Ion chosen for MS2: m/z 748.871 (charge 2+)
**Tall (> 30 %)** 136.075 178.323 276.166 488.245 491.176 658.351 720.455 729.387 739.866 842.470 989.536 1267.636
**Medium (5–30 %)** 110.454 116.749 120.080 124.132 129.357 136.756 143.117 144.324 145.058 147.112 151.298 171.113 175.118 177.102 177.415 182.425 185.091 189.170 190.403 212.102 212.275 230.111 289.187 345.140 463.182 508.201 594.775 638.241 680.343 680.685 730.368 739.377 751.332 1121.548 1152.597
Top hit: QTDYFLAGLPDTR (confidence 99%)
Modified residues: none; Bonds covered: 9 of 12; Residues the ladder does not order: Q1-T2, G8-L9, P10-D11
Annotation: 175.118 y1, 276.166 y2, 488.245 y4, 658.351 y6, 729.387 y7, 842.470 y8, 989.536 y9, 1152.597 y10, 1267.636 y11, 230.111 b2, 345.140 b3, 508.201 b4, 212.102 b2-H2O, 491.176 b4-NH3, 638.241 b5-NH3, 751.332 b6-NH3, 739.866 p-H2O++, 143.117 internal GL-CO, 171.113 internal GL, 120.080 imm. F, 136.075 imm. Y

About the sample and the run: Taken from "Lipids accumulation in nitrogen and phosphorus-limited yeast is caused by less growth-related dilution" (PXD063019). The study covers Yarrowia lipolytica and Rhodotorula toruloides. Experimental condition: strain: IFO0880; material: cells; method: label-free data-dependent acquisition, Orbitrap Fusion Lumos. The digest was prepared with trypsin. The data were collected using HCD fragmentation.